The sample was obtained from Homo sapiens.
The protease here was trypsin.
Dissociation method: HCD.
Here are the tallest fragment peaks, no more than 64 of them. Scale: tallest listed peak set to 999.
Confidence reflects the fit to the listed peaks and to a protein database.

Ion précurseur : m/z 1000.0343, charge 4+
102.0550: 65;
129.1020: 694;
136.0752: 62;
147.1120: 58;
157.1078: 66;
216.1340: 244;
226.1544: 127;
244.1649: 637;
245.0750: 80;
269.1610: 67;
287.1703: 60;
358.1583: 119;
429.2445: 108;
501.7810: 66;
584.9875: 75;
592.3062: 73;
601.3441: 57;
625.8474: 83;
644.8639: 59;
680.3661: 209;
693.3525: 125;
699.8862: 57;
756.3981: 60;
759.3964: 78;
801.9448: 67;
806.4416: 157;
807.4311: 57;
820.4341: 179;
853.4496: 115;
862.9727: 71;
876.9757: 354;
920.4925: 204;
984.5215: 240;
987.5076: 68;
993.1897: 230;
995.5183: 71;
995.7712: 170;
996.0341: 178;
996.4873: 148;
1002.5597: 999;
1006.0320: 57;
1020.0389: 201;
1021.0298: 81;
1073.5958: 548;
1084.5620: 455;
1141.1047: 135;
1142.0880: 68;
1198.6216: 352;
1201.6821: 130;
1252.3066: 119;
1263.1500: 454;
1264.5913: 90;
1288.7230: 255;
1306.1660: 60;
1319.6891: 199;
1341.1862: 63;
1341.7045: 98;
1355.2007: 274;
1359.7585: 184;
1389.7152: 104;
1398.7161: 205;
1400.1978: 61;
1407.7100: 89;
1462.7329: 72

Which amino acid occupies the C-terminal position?
It is lysine (K).

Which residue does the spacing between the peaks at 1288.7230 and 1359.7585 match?
Peak-to-peak difference 71.0355; matches alanine (A), residue mass 71.0371.

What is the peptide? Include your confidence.
RPTVGIGGDRLQFNQLSQAELDELASKAPVLTYGQPK (99%)

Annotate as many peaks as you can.
102.0550 -> imm(E); 129.1020 -> y1-H2O; 136.0752 -> imm(Y); 147.1120 -> y1; 216.1340 -> internal SK; 226.1544 -> y2-H2O; 244.1649 -> y2; 245.0750 -> internal DE; 269.1610 -> internal ASK-H2O; 287.1703 -> internal ASK; 358.1583 -> internal ELD; 429.2445 -> y4; 501.7810 -> y9^2; 584.9875 -> b16^3; 592.3062 -> y5; 601.3441 -> y11^2; 625.8474 -> b12^2; 644.8639 -> y12^2; 680.3661 -> b19^3; 693.3525 -> y6; 756.3981 -> b14^2; 806.4416 -> y7; 820.4341 -> b15^2; 853.4496 -> b9; 876.9757 -> b16^2; 920.4925 -> b17^2; 984.5215 -> b18^2; 995.5183 -> precursor-H2O^4; 995.7712 -> precursor-NH3^4; 1002.5597 -> y9; 1020.0389 -> b19^2; 1073.5958 -> y10; 1084.5620 -> b20^2; 1141.1047 -> b21^2; 1198.6216 -> b22^2; 1201.6821 -> y11; 1263.1500 -> b23^2; 1288.7230 -> y12; 1319.6891 -> b24^2; 1355.2007 -> b25^2; 1359.7585 -> y13; 1389.7152 -> b26-H2O^2; 1398.7161 -> b26^2

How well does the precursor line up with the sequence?
The theoretical m/z is 1000.0340, which gives an error of +0.3 ppm.